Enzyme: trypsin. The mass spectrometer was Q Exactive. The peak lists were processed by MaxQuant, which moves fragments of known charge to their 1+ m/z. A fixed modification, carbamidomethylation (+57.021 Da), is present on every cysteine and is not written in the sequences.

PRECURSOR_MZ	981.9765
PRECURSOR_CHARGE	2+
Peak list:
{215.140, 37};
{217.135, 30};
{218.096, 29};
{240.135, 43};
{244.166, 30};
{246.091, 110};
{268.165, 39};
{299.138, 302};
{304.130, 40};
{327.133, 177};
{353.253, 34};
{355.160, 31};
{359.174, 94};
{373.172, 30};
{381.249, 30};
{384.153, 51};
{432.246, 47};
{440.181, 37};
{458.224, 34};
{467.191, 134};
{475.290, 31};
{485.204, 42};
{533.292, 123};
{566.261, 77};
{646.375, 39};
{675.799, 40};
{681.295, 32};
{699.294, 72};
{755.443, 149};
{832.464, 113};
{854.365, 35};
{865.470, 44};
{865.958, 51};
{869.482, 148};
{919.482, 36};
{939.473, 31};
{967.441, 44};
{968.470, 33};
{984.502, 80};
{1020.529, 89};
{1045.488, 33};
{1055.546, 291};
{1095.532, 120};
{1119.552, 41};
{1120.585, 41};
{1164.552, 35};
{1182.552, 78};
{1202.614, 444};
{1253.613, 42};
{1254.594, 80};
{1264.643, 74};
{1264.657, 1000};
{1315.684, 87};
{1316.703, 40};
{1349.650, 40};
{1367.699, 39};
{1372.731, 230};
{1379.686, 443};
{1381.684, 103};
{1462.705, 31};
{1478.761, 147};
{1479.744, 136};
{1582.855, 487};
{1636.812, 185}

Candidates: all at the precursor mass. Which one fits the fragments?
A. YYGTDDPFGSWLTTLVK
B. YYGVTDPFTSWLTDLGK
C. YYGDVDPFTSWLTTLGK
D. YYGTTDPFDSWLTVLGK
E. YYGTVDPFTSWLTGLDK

(E)

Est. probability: 0.99
Ion assignments: 432.25 -> y4 | 533.29 -> y5 +T | 646.38 -> y6 +L | 832.46 -> y7 +W | 919.48 -> y8 +S | 1020.53 -> y9 +T | 1264.66 -> y11 +PF | 1379.69 -> y12 +D | 1478.76 -> y13 +V | 1636.81 -> y15 +GT | 327.13 -> b2 +YY | 384.15 -> b3 +G | 485.20 -> b4 +T | 699.29 -> b6 +VD | 467.19 -> b4-H2O | 566.26 -> b5-H2O | 681.30 -> b6-H2O | 299.14 -> a2 | 215.14 -> LT internal | 373.17 -> GTVD internal